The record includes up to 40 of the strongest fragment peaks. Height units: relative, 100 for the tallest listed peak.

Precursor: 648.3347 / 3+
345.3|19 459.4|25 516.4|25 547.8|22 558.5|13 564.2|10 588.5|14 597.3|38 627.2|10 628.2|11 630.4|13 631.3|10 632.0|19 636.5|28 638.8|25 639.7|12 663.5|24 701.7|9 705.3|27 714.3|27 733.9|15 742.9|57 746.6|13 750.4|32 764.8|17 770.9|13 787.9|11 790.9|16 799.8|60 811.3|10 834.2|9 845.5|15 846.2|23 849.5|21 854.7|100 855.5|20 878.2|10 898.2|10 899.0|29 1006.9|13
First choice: DHSILAEATGVVSFGNPTK
Probability: 90%
Runners-up: none in contention
Formula: C85H135N23O29 | Observed mass: 1941.982 Da
Explained peaks:
345.3: y3
459.4: y4
516.4: y5
663.5: y6
750.4: y7
849.5: y8
846.2: y17^2+
547.8: b11^2+
597.3: b12^2+
714.3: b14^2+
742.9: b15^2+
799.8: b16^2+
899.0: b18^2+
588.5: b12-H2O^2+
632.0: b13-H2O^2+

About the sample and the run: The study covers Bathymodiolus thermophilus and Bathymodiolus azoricus. The digestion used trypsin. Expect fragment mass errors of up to 0.5 m/z.